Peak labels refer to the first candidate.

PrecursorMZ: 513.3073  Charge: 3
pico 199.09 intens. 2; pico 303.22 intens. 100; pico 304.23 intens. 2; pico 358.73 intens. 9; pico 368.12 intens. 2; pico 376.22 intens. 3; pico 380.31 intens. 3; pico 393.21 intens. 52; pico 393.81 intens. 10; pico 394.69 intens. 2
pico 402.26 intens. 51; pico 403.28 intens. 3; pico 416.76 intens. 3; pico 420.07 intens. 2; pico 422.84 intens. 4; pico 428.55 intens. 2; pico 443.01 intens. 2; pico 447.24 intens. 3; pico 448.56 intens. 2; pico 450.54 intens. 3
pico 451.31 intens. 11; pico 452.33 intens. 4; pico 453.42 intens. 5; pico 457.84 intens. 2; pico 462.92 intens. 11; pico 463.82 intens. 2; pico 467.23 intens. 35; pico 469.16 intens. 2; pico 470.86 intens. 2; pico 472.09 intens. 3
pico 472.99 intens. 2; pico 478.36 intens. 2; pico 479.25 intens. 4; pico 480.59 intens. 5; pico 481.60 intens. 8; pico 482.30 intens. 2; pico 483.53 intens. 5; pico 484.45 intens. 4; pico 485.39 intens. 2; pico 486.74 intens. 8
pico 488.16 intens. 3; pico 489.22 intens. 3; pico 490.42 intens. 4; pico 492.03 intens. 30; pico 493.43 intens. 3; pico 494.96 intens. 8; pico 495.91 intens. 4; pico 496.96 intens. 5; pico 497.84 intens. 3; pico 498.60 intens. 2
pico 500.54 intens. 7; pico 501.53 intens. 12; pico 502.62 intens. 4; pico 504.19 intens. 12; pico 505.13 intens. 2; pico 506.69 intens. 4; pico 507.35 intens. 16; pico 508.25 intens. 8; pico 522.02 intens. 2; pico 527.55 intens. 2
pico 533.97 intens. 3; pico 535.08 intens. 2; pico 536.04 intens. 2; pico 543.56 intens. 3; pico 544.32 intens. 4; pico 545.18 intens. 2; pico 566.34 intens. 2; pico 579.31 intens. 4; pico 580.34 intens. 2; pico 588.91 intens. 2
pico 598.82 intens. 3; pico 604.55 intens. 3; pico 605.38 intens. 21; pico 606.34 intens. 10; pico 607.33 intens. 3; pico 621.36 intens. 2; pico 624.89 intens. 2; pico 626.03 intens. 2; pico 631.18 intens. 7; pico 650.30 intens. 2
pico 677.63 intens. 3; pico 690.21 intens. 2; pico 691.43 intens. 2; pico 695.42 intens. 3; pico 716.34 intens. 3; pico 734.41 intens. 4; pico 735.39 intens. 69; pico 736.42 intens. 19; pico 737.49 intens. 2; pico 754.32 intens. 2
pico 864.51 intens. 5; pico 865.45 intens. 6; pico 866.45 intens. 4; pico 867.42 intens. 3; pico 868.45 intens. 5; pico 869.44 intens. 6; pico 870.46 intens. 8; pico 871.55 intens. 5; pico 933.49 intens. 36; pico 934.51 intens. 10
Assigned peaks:
* 451.31 = y1
* 605.38 = y3
* 303.22 = y3 2+
* 402.26 = y5 2+
* 735.39 = b4
* 933.49 = b6
* 393.21 = y5-H2O 2+
* 479.25 = a2
* 467.23 = b6 2+ or y6 2+
* 452.33 = y1 13C
* 736.42 = b4 13C
* 934.51 = b6 13C
Call: [TMTpro]-TTVEPTPGK[TMTpro]
How sure: firm
Chemical formula: C56[13C]14H118N12[15N]4O21
Bonds covered: 3 of 8
Source protein: Echinoderm microtubule-associated protein-like 4 (EML4, Q9HC35)
Protein's organism: Homo sapiens
Stretches of unproven order: T1-E4, P5-T6, P7-G8

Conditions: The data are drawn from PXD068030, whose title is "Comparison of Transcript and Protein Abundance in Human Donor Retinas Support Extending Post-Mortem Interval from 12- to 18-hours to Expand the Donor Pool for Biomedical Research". Organism(s): Homo sapiens. Sample conditions: material: retina (macular punch inferior to fovea); mixed in multiplex: post-mortem interval 12 h and 18 h, 7 donors; fraction: high pH fraction 23% acetonitrile. Enzyme used for proteolysis: trypsin. Instrument = Orbitrap Eclipse; fragmentation = CID. Fragments were measured at unit resolution, so match them within 0.5 m/z.